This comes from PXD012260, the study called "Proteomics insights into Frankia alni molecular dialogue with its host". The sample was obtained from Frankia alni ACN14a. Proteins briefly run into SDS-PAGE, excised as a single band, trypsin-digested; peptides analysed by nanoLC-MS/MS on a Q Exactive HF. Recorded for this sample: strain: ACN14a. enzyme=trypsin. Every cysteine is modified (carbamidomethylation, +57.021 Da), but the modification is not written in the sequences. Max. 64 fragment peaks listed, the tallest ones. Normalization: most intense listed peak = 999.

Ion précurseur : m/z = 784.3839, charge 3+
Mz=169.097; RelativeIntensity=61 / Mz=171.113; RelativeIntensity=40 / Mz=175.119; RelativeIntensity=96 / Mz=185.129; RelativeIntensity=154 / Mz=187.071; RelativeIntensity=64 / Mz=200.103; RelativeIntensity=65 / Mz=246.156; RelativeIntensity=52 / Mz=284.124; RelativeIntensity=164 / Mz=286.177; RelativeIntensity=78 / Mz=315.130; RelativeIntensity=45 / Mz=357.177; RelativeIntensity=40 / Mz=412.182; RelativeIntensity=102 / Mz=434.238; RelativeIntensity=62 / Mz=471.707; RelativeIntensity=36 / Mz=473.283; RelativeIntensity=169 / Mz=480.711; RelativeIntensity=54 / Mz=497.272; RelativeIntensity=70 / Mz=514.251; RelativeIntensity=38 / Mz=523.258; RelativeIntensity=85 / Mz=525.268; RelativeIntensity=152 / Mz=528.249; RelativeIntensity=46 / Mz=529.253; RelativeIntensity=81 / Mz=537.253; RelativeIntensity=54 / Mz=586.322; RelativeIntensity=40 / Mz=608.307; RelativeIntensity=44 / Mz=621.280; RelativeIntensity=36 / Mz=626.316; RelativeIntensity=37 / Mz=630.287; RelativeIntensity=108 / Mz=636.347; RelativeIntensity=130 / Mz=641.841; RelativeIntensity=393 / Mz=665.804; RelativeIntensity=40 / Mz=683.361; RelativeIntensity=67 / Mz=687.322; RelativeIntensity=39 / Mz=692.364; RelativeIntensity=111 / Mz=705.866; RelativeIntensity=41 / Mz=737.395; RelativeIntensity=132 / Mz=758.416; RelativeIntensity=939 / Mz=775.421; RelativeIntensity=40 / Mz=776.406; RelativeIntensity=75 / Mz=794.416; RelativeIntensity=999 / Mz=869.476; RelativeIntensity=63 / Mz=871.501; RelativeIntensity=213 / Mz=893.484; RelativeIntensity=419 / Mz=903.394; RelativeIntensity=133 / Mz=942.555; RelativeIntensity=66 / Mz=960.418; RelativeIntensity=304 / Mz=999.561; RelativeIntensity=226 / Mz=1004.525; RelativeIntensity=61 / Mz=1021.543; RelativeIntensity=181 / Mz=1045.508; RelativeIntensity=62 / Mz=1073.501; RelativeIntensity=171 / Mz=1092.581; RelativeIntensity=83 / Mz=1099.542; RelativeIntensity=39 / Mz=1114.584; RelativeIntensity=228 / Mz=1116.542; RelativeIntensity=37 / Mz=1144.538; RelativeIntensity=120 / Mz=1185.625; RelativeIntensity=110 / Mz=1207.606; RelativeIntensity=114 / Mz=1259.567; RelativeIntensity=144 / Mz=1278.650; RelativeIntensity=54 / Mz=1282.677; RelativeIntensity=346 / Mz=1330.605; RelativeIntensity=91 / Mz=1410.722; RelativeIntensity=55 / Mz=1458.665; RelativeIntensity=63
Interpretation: WRADGTTDGLADAQVGTYGAVAR
Confidence: almost certain, 99%
Elemental formula: C100H155N31O35
Explained intensity: 52%
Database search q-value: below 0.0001
Taxon: Frankia alni
Precursor neutral mass: 2350.130 Da
Order not fixed by the main ion series: W1-D4, G5-T6, T7-D8, G19-V21
Peak labels: 794.416 y8; 893.484 y9; 960.418 b9; 1021.543 y10; 1073.501 b10; 473.283 y5; 1259.567 b12; 903.394 b8; 737.395 y7; 636.347 y6; 1144.538 b11; 1207.606 y12; 630.287 b12 2+; 175.119 y1; 1330.605 b13; 1092.581 y11; 529.253 b4; 776.406 y8-H2O; 200.103 int(AQ); 187.071 int(AD); 1458.665 b14; 1045.508 a10; 1004.525 y10-NH3; 1278.650 y13; 537.253 b10 2+; 480.711 b9 2+; 246.156 y2; 528.249 b10-H2O 2+; 315.130 int(DAQ); 171.113 int(GL); 357.177 int(DGLA); 665.804 b13 2+; 687.322 b6; 1116.542 a11; 471.707 b9-H2O 2+; 621.280 b12-H2O 2+
Likely interfering peptide: ALTPADGALPQVTASR/2 at m/z 784.43, with 185.129 b2; 286.177 b3; 434.238 y4; 626.316 b7; 758.416 y7; 871.501 y8; 999.561 y10; 1114.584 y11; 1185.625 y12; 1282.677 y13